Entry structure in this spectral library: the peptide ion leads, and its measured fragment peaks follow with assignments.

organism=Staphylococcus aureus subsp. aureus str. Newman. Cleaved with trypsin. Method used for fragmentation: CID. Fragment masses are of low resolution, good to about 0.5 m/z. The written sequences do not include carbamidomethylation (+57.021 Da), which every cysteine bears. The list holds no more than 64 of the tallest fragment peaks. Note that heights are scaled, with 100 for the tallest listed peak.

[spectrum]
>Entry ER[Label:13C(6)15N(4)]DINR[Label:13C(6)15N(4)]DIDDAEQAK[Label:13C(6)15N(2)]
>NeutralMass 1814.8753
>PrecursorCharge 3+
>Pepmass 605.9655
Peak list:
(337.15 8%) "y3-NH3"
(402.54 7%) "b6++"
(411.38 20%) "b3"
(451.11 13%)
(460.32 30%) "b7++"
(498.60 20%)
(509.48 8%)
(516.54 7%)
(525.22 7%)
(548.46 7%)
(554.32 38%) "y5"
(555.33 10%) "y5 isotope"
(557.37 8%)
(561.32 11%)
(562.46 14%)
(563.08 79%) "y14+++"
(565.11 24%)
(565.78 10%)
(567.41 10%)
(570.61 12%)
(572.97 8%)
(574.33 85%) "b9++"
(577.39 8%)
(579.27 8%)
(583.18 17%)
(584.27 14%)
(586.48 8%)
(587.41 29%)
(588.35 38%)
(589.37 10%)
(594.11 28%)
(596.55 53%)
(597.39 30%)
(622.93 46%) "b10-H2O++"
(631.83 97%) "b10++"
(658.39 8%)
(667.22 22%) "b11++"
(667.91 11%)
(669.48 31%) "y6"
(696.45 16%)
(702.54 8%)
(703.48 26%) "y12++"
(708.24 9%)
(717.93 11%)
(723.00 33%) "b12-H2O++"
(731.94 100%) "b12++"
(740.35 14%)
(760.99 22%) "y13++"
(781.72 12%)
(784.41 11%) "y7"
(786.77 24%)
(787.43 23%)
(796.00 93%) "b13++"
(800.21 12%)
(800.87 8%)
(808.75 11%)
(809.61 8%)
(817.28 24%)
(822.69 25%)
(831.60 77%) "b14++"
(840.64 23%)
(882.49 15%)
(897.46 11%) "y8"
(996.58 47%)
Confidence in the match: 0.99

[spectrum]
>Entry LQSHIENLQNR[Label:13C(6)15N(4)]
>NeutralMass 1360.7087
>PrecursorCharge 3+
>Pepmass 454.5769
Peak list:
(225.10 5%) "b2-NH3"
(242.10 9%) "b2"
(270.72 2%) "y4++"
(290.24 2%)
(298.15 2%)
(299.11 8%) "y2"
(310.23 2%)
(346.27 2%)
(354.75 9%) "b6++"
(388.50 2%)
(397.88 2%)
(403.14 5%)
(410.19 2%)
(410.95 2%)
(411.78 8%) "b7++"
(418.20 2%)
(420.58 5%)
(426.29 4%)
(427.25 28%) "y3"
(431.14 2%)
(433.23 2%)
(436.46 6%)
(437.39 7%)
(439.58 4%)
(440.22 2%)
(442.95 50%)
(443.62 5%)
(445.08 6%)
(445.75 11%)
(446.45 2%)
(448.21 2%) "b4-H2O"
(466.22 4%) "b4"
(468.27 4%) "b8++"
(476.47 2%)
(484.26 3%)
(517.19 2%)
(523.51 3%)
(532.38 13%) "b9++"
(540.32 5%) "y4"
(551.65 6%)
(552.40 20%)
(559.01 4%)
(560.82 100%) "y9++"
(565.50 2%)
(578.43 2%)
(579.30 2%) "b5"
(580.50 2%)
(581.60 3%)
(582.34 2%)
(587.49 2%)
(607.52 7%)
(608.46 2%)
(616.09 31%)
(616.80 6%)
(624.85 34%) "y10++"
(630.71 2%)
(654.38 11%) "y5"
(655.43 2%) "y5 isotope"
(708.46 2%) "b6"
(710.45 3%)
(783.46 4%) "y6"
(822.47 8%) "b7"
(823.50 2%) "b7 isotope"
(896.46 2%) "y7"
Confidence in the match: 0.99

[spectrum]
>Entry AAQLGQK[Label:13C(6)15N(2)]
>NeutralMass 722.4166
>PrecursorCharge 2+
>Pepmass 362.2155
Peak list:
(115.10 9%) "a2"
(129.10 3%)
(137.10 7%) "y1-H2O"
(143.06 24%) "b2"
(155.13 5%) "y1"
(185.19 2%)
(266.29 2%)
(271.16 29%) "b3"
(273.51 2%)
(275.30 1%)
(282.29 30%)
(283.24 4%) "y2"
(284.29 1%)
(287.00 25%)
(291.13 52%) "y5++"
(294.08 1%)
(300.29 1%)
(305.25 1%)
(318.27 2%)
(322.15 2%)
(323.30 4%) "y3-NH3"
(326.66 17%) "y6++"
(327.34 1%)
(331.48 4%)
(334.42 2%)
(336.41 2%)
(338.39 1%)
(339.36 9%)
(340.31 51%) "y3"
(341.40 2%)
(344.38 12%)
(345.22 4%)
(345.96 2%)
(347.01 2%)
(348.15 2%)
(349.45 2%)
(350.46 2%)
(353.49 79%) "precursor-H2O++"
(354.22 2%)
(355.72 3%)
(356.36 1%)
(384.20 20%) "b4"
(422.88 1%)
(424.30 1%)
(435.42 1%)
(436.33 2%) "y4-NH3"
(440.45 3%)
(441.38 5%) "b5"
(452.57 6%)
(453.40 58%) "y4"
(458.39 1%)
(465.32 1%)
(474.19 1%)
(511.47 1%)
(552.41 2%) "b6-NH3"
(553.38 1%) "b6-NH3 isotope"
(563.45 3%) "y5-H2O"
(564.44 15%) "y5-NH3"
(569.37 12%) "b6"
(570.33 4%) "b6 isotope"
(580.52 7%)
(581.46 100%) "y5"
(635.50 1%)
(652.50 8%) "y6"
Confidence in the match: 0.99

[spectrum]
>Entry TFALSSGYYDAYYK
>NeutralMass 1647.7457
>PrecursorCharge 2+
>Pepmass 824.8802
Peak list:
(249.08 4%) "b2"
(310.19 4%) "y2"
(320.13 12%) "b3"
(405.31 4%) "a4"
(433.31 6%) "b4"
(436.32 8%)
(454.22 11%)
(472.24 7%)
(473.30 4%) "y3"
(476.37 3%)
(502.14 4%)
(520.32 3%) "b5"
(532.95 4%)
(544.35 6%) "y4"
(567.43 11%)
(571.42 5%)
(585.38 13%)
(589.38 8%) "b6-H2O"
(607.31 4%) "b6"
(627.39 6%)
(628.43 3%)
(646.41 4%) "b7-H2O"
(659.32 7%) "y5"
(691.82 6%)
(692.44 7%)
(701.06 8%) "y12++"
(724.74 3%)
(790.00 3%)
(792.55 3%)
(794.56 3%)
(802.22 3%)
(806.90 10%)
(807.61 8%)
(809.49 5%) "b8-H2O"
(810.56 6%)
(815.97 7%) "precursor-H2O++"
(839.38 8%)
(927.33 4%)
(975.98 3%)
(981.23 5%)
(981.94 7%)
(985.50 12%) "y7"
(986.54 6%) "y7 isotope"
(1019.41 4%)
(1032.38 9%)
(1033.44 5%)
(1042.54 34%) "y8"
(1043.55 15%) "y8 isotope"
(1064.54 100%)
(1065.55 31%)
(1105.40 3%)
(1129.56 32%) "y9"
(1130.57 14%) "y9 isotope"
(1177.66 6%)
(1180.60 6%)
(1181.59 4%)
(1198.63 3%) "y10-H2O"
(1216.62 49%) "y10"
(1217.58 24%) "y10 isotope"
(1329.73 14%) "y11"
(1330.76 7%) "y11 isotope"
(1339.80 5%) "b12"
(1400.72 14%) "y12"
(1401.76 6%) "y12 isotope"
Confidence in the match: 0.99

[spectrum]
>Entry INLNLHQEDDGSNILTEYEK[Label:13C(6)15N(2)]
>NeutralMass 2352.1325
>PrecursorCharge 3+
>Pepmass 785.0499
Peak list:
(447.24 21%) "y3"
(467.23 35%)
(576.42 20%) "y4"
(612.21 17%)
(621.38 25%)
(643.19 18%)
(658.69 31%)
(669.05 29%) "b12++"
(670.20 21%)
(670.99 20%)
(672.10 16%)
(677.36 91%) "y5"
(678.42 16%) "y5 isotope"
(703.54 22%)
(708.14 21%)
(712.65 41%)
(716.74 24%)
(717.45 51%)
(721.17 40%)
(722.04 34%)
(723.76 91%)
(726.02 97%) "b13++"
(728.54 16%)
(740.05 17%)
(744.65 17%)
(745.50 20%)
(750.08 27%)
(754.15 18%)
(758.76 19%)
(759.77 26%)
(762.92 16%)
(764.74 25%)
(765.69 19%)
(767.69 62%)
(768.58 38%)
(773.13 100%)
(774.00 85%)
(776.14 37%)
(790.49 30%) "y6"
(839.24 20%) "b15++"
(891.40 39%)
(893.77 16%) "y15++"
(903.41 56%) "y7"
(911.55 49%)
(912.61 33%)
(917.99 19%)
(941.44 17%)
(946.30 18%)
(949.90 16%) "y16++"
(990.75 36%)
(998.36 18%)
(1007.17 40%) "y17++"
(1012.65 22%)
(1013.67 26%)
(1017.64 31%) "y8"
(1019.52 16%)
(1054.90 46%)
(1055.59 33%)
(1063.73 75%) "y18++"
(1091.15 18%) "b19-H2O++"
(1099.94 17%) "b19++"
(1111.75 23%)
(1120.88 45%) "y19++"
(1123.83 17%)
Confidence in the match: 0.99